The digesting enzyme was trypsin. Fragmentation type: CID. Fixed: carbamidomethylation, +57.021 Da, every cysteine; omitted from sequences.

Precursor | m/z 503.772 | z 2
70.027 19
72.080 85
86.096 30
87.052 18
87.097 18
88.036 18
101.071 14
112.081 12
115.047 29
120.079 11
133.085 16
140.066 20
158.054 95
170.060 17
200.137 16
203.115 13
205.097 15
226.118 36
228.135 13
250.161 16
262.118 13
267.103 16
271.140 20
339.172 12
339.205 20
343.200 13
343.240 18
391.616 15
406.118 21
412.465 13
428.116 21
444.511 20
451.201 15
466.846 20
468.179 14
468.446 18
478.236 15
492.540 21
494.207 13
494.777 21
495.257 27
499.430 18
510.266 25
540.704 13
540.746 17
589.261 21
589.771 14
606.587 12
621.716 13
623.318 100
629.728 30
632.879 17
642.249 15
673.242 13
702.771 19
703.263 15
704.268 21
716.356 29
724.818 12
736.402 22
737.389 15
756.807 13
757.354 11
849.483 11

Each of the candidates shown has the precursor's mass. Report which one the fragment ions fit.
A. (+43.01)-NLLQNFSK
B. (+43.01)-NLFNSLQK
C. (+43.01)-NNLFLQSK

Choice A, (+43.01)-NLLQNFSK.

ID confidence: fairly high
Annotated peaks: 86.096 is L/I immonium, 101.071 is Q immonium, 120.079 is F immonium, 158.054 is b1+, 271.140 is b2+, 478.236 is y4-NH3+, 495.257 is y4+, 623.318 is y5+, 736.402 is y6+, 849.483 is y7+